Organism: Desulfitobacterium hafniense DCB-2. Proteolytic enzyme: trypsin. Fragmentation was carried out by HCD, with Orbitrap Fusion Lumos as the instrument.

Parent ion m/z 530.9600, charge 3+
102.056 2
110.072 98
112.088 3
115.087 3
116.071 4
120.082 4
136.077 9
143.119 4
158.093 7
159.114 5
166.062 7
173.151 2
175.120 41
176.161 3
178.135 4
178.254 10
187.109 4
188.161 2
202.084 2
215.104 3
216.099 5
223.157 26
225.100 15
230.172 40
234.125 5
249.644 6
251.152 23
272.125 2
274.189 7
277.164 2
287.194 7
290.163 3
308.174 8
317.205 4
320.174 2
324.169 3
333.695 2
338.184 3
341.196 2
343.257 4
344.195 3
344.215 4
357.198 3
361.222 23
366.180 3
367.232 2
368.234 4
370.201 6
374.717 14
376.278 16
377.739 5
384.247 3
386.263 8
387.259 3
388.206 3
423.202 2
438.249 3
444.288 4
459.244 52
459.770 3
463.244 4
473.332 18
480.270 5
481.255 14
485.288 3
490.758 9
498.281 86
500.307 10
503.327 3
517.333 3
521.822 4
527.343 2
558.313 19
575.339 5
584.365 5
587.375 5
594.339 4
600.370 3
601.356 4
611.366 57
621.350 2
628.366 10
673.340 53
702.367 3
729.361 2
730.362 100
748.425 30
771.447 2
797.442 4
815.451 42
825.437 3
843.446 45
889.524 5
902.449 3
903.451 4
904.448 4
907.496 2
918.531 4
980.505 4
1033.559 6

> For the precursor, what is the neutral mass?
Neutral mass = 3 × (m/z − 1.00728) = 1589.858 Da.

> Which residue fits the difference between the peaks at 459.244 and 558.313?
Gap of 99.069 observed, consistent with residue mass 99.068 for valine (V).

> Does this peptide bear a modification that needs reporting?
Yes, report a TMT 6/10/11-plex tag on the N-terminus.

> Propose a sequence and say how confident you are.
[+229.1629]-GGDVDGIHIHSVR, 0.99

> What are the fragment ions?
b6 = 730.362, immonium H = 110.072, y4 = 498.281, y5 = 611.366, b5 = 673.340, b3 = 459.244, b7 = 843.446, a7 = 815.451, y1 = 175.120, whole tag = 230.172, y6 = 748.425, int IH-CO = 223.157, int IH = 251.152, y3 = 361.222, b4 = 558.313, int HS = 225.100, y6++ = 374.717, y4-NH3 = 481.255, b8++ = 490.758, int GIH = 308.174, y2 = 274.189, y1-NH3 = 158.093, b1 = 287.194, y4++ = 249.644, y9 = 1033.559, y4-H2O = 480.270, int SV-CO = 159.114, y8 = 918.531, b2 = 344.215, y5-NH3 = 594.339, b8 = 980.505, int SV = 187.109, y8++ = 459.770, int IHS = 338.184, immonium R-NH3 = 112.088, y3-NH3 = 344.195, int HSV = 324.169, a6 = 702.367, b7-H2O = 825.437, int DV = 215.104, int GDV = 272.125, int IHS-H2O = 320.174, int DGIH = 423.202

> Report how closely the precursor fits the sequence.
Computed m/z 530.9565, giving +6.6 ppm error.

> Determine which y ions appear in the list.
y1, y2, y3, y4, y5, y6, y8 and y9.

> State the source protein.
4-hydroxy-tetrahydrodipicolinate reductase (dapB, B8FQZ3), residues 198 to 210.

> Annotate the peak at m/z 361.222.
mz=361.222; ion=y3; description=the last 3 residues (SVR), charge 1+